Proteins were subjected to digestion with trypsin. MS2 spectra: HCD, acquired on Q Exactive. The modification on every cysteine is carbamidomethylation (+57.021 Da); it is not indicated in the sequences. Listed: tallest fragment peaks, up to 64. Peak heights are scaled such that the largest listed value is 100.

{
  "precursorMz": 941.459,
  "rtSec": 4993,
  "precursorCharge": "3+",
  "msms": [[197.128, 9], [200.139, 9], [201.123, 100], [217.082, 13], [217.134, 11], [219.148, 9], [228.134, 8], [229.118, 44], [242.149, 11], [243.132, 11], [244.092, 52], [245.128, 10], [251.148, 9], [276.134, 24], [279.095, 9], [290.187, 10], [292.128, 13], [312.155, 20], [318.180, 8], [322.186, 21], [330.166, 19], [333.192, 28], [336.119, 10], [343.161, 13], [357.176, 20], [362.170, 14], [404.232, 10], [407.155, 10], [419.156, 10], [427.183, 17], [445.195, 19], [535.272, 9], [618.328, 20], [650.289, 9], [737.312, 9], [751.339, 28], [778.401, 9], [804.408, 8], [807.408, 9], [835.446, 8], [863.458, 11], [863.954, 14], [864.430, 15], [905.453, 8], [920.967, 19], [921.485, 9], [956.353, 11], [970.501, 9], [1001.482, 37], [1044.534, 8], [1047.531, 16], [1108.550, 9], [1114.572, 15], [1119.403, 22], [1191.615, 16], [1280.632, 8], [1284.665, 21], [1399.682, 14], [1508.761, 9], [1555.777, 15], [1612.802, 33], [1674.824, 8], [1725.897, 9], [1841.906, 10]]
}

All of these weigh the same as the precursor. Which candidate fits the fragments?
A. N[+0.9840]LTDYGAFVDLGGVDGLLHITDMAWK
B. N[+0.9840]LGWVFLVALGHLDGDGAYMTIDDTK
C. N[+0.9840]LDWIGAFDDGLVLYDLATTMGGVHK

A
Matched b and y ions stand at 20 for A, 1 for B and 1 for C.

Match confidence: high, 98%
Matched peaks:
* 201.123 = a2
* 217.082 = int. TD
* 228.134 = int. LGG
* 229.118 = b2
* 251.148 = int. LH
* 276.134 = int. GAF
* 279.095 = int. DY
* 292.128 = int. YGA
* 312.155 = b3-H2O
* 318.180 = int. AFV
* 330.166 = b3
* 333.192 = y2
* 336.119 = int. DYG
* 343.161 = int. DLGG
* 362.170 = int. FVD
* 404.232 = y3
* 407.155 = int. DYGA
* 427.183 = b4-H2O
* 445.195 = b4
* 535.272 = y4
* 650.289 = y5
* 751.339 = y6
* 778.401 = y14++
* 863.458 = y16++
* 863.954 = y16++ 13C
* 864.430 = y7
* 920.967 = y17++
* 970.501 = y18++
* 1001.482 = y8
* 1114.572 = y9
* 1284.665 = y11
* 1399.682 = y12
* 1555.777 = y14
* 1612.802 = y15
* 1725.897 = y16